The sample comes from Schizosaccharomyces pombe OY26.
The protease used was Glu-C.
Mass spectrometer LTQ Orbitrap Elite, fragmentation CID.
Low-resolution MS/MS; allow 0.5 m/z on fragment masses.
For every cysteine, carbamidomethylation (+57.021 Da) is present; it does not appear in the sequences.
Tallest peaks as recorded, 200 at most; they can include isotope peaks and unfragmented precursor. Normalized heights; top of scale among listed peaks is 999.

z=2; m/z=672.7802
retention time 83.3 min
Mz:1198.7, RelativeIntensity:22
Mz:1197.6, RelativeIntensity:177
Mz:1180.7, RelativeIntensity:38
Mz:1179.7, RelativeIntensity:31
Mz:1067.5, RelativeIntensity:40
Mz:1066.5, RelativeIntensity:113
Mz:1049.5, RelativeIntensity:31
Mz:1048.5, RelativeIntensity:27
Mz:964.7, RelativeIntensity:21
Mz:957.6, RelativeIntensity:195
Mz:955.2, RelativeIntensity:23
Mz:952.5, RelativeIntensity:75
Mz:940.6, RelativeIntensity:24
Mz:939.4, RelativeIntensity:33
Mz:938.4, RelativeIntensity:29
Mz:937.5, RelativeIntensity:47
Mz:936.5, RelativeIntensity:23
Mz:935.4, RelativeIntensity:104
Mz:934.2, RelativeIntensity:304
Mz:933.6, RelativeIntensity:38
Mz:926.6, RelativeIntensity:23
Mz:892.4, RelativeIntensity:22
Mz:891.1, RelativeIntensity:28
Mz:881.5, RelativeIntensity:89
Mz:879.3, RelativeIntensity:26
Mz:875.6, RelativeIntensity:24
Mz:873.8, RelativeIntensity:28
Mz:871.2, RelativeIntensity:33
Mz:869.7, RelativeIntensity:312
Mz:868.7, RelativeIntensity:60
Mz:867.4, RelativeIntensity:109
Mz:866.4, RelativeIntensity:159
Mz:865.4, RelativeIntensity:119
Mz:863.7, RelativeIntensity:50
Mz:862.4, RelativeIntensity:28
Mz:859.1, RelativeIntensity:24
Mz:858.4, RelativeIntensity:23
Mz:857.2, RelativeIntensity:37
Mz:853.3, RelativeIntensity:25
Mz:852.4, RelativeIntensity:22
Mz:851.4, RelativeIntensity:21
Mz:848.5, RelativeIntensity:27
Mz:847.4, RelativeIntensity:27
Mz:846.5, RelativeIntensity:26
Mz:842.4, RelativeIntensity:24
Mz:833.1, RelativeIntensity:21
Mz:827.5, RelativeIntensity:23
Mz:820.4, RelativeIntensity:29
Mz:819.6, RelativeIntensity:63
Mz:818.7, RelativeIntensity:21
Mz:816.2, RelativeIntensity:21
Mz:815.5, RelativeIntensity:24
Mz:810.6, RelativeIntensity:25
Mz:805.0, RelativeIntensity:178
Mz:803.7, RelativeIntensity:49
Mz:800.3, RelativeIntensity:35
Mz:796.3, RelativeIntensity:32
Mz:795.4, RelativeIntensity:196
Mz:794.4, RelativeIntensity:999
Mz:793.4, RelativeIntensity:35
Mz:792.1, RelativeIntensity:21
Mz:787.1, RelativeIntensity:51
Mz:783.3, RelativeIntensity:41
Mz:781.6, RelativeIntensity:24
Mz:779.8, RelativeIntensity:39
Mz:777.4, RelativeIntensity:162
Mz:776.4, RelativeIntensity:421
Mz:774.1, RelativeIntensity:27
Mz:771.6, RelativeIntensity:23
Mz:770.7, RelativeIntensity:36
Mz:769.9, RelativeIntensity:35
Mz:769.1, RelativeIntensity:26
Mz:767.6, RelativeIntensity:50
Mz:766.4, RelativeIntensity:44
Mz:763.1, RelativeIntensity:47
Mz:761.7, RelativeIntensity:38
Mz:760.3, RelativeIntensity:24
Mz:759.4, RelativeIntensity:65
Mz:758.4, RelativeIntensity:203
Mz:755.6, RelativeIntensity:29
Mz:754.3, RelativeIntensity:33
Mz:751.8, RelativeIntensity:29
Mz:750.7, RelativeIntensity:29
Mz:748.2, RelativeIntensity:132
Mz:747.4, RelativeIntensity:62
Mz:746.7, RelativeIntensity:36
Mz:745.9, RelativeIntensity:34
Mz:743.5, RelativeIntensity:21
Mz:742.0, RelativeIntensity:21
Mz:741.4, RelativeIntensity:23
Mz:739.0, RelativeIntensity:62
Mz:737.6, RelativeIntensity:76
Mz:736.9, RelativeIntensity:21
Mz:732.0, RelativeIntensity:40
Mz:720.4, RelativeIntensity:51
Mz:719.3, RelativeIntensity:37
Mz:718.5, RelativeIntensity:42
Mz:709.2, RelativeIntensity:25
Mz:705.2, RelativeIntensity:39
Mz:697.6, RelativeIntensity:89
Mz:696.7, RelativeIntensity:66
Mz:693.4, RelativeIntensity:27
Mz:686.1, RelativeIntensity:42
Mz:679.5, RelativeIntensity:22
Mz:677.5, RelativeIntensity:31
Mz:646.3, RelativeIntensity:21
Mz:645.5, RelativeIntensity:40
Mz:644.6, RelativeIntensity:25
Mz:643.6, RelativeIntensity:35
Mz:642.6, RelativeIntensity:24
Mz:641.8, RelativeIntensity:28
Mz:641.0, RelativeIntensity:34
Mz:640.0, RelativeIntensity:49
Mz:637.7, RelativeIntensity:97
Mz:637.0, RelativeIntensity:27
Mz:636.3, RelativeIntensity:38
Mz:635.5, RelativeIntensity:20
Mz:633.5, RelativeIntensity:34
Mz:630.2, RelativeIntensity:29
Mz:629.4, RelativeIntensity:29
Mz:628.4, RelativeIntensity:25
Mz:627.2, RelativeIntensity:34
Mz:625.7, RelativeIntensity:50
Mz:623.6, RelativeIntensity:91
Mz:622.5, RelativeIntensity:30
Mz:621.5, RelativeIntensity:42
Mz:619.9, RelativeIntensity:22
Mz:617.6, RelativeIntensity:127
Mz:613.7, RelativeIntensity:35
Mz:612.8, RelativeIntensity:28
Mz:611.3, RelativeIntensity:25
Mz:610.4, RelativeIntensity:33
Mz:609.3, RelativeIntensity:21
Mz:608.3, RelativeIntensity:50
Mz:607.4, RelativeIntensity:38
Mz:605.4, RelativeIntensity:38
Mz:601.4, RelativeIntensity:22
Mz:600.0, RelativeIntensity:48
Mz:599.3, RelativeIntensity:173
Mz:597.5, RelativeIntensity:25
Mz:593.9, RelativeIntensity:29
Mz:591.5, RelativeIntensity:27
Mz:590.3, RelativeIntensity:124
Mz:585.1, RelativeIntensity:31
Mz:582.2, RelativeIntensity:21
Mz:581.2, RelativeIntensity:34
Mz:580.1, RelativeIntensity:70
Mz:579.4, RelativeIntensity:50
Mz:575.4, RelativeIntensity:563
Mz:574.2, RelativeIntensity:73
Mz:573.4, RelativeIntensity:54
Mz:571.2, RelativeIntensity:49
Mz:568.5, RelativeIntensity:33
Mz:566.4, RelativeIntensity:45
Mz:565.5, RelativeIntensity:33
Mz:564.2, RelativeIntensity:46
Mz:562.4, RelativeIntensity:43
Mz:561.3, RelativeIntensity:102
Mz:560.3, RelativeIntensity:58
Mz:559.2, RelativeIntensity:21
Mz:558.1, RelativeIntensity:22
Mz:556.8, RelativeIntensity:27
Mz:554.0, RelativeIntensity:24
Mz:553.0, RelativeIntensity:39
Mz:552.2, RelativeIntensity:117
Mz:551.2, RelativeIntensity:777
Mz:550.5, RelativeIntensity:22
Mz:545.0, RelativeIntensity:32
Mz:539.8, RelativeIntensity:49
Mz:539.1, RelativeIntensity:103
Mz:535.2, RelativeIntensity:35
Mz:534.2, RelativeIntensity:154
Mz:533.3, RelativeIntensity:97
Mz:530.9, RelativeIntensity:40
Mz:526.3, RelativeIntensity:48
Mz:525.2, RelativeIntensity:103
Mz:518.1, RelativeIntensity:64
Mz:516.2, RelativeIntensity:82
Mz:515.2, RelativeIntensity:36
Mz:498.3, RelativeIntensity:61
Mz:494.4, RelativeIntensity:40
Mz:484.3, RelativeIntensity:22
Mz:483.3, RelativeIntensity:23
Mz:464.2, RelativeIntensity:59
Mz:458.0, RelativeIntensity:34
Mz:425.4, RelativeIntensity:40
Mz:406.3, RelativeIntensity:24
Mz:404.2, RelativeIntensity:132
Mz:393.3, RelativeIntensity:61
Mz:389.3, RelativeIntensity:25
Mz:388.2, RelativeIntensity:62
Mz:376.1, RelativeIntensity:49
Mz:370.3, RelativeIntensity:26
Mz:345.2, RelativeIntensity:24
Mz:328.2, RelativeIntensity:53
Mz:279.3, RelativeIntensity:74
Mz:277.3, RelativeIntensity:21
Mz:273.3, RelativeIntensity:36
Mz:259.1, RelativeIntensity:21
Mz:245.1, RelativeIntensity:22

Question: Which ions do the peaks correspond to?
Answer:
393.3: y3+ +NME
551.2: y5+ +SA
794.4: y7+ +GW
957.6: y8+ +Y
388.2: b4+
608.3: b6+ +YG
881.5: b8+ +WS
952.5: b9+ +A
1066.5: b10+ +N
1197.6: b11+ +M
590.3: b6-H2O+
776.4: b7-H2O+
1048.5: b10-H2O+
533.3: b5-H2O+ or y5-H2O+
534.2: y5-NH3+ or b5-NH3+
552.2: y5+ iso1
609.3: b6+ iso1
795.4: y7+ iso1
1198.7: b11+ iso1

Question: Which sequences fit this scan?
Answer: TTGQYGWSANME (confidence 99%)

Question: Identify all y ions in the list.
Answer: y3, y5, y7 and y8.

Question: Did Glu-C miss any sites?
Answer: Zero missed sites.